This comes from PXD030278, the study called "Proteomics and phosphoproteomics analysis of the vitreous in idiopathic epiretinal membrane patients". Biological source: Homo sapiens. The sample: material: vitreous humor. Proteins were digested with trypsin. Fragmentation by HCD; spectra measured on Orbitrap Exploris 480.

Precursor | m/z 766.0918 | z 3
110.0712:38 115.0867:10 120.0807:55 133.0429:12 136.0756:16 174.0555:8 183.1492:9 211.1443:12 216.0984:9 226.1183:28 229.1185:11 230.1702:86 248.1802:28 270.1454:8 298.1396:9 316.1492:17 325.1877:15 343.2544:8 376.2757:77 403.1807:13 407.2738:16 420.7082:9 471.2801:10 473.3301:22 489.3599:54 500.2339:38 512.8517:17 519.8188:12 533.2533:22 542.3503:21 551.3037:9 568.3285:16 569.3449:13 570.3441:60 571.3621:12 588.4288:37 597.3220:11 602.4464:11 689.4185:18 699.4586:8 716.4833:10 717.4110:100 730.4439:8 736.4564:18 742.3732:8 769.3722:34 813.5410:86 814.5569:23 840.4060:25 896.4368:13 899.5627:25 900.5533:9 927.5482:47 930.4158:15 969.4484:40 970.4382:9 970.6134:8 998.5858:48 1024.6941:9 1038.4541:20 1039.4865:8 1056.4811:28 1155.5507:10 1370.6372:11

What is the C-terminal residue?
It is lysine (K).

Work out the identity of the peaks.
376.2757: y1 +K(tmt), 489.3599: y2 +I, 588.4288: y3 +V, 716.4833: y4 +Q, 813.5410: y5 +P, 407.2738: y5++, 571.3621: y8++ +TNL, 551.3037: b3 +(tmt)-YSA, 769.3722: b4 +W(diox), 840.4060: b5 +A, 969.4484: b6 +E, 1056.4811: b7 +S, 1155.5507: b8 +V, 1370.6372: b10 +TN, 699.4586: y4-NH3, 298.1396: int ESV-H2O, 316.1492: int ESV, 325.1877: int NLP, 136.0756: immonium Y, 230.1702: whole tag

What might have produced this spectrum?
(tmt)-YSAW(diox)AESVTNLPQVIK(tmt) (confidence 90%)